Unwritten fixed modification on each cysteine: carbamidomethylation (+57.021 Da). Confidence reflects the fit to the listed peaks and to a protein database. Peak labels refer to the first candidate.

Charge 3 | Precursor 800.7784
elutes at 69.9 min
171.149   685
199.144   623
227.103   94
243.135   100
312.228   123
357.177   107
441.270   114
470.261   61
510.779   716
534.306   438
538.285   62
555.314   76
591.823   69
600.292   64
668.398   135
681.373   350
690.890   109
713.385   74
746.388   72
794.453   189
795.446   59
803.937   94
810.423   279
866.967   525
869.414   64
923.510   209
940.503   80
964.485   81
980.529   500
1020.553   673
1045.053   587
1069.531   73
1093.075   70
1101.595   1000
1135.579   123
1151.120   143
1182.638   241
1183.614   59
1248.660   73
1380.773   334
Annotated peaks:
mz,ion
1101.595,y18^2
510.779,y8^2
171.149,a2
1020.553,y8
199.144,b2
1045.053,y17^2
866.967,y14^2
980.529,y16^2
534.306,y4
681.373,y5
1380.773,b12
810.423,y13^2
794.453,y6
1151.120,y19^2
668.398,b6
312.228,b3
1135.579,y9
441.270,b4
690.890,b12^2
357.177,int. LEN
243.135,int. LE
227.103,int. PE
803.937,b14^2
555.314,b5
1248.660,y10
746.388,y12^2
1093.075,y18-NH3^2
538.285,b5-NH3
470.261,int. LENL
Best match: VVLENLIQDKLDPELFPYVR 0.99
Precursor error: +1.4 ppm; Backbone bonds with an ion: 14 of 19; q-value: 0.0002; Protein match: Protein transport protein sec1 (sec1, O94590); Residues: 488-507; Taxon: Schizosaccharomyces pombe; Measured neutral mass: 2399.313 Da; Order taken from the database: D9-K10, P13-E14, P17-R20

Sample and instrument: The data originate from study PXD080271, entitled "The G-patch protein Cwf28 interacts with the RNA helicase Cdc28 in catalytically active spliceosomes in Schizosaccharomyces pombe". Taxon: Schizosaccharomyces pombe. Sample conditions: strain: h- cwf28-TAP::KanMX4; genotype: Cwf28 C-terminally TAP-tagged; material: tandem affinity purification eluate from cells; treatment: bait: Cwf28-TAP; medium: YE + 5S, 32 °C; extract: tandem affinity purification, tryptic digest. The proteins were cleaved with trypsin. Acquisition details: instrument LTQ Orbitrap Elite, fragmentation HCD.